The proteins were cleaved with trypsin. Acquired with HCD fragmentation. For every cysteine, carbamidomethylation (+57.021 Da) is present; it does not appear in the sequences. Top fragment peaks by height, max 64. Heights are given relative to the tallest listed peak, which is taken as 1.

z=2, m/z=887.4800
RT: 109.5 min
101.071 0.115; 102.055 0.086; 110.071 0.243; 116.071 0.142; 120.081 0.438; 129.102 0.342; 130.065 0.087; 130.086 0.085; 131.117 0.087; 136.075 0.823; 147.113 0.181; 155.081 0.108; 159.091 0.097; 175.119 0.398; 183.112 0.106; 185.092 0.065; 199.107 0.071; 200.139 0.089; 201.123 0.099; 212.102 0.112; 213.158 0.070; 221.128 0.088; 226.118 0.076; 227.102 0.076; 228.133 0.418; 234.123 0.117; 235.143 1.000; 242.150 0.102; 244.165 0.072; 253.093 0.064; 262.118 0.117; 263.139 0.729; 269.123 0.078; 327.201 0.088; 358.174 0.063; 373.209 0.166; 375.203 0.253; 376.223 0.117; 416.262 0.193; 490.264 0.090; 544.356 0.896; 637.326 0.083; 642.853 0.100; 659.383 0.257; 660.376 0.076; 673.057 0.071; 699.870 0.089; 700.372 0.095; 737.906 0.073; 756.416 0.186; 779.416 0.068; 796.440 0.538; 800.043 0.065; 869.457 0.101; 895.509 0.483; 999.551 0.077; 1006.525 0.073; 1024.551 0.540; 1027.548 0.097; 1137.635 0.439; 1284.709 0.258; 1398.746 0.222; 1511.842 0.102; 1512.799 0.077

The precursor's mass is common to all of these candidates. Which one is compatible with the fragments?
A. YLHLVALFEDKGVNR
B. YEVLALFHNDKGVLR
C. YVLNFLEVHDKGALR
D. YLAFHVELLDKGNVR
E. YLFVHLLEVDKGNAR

C, i.e. YVLNFLEVHDKGALR.

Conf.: 0.90
Peak annotations: 102.06 = imm E; 110.07 = imm H; 120.08 = imm F; 136.08 = imm Y; 175.12 = y1+; 200.14 = int LN-CO; 213.16 = int VL; 228.13 = int LN; 234.12 = int NF-CO; 235.14 = a2+; 242.15 = int GAL; 253.09 = int HD; 262.12 = int NF; 263.14 = b2+; 327.20 = int VLN; 375.20 = int LNF; 376.22 = b3+; 416.26 = y4+; 490.26 = b4+; 544.36 = y5+; 637.33 = b5+; 642.85 = y11++; 659.38 = y6+; 699.87 = y12++; 700.37 = y12++ 13C; 756.42 = y13++; 779.42 = y7-NH3+; 796.44 = y7+; 895.51 = y8+; 1024.55 = y9+; 1137.64 = y10+; 1284.71 = y11+; 1398.75 = y12+; 1511.84 = y13+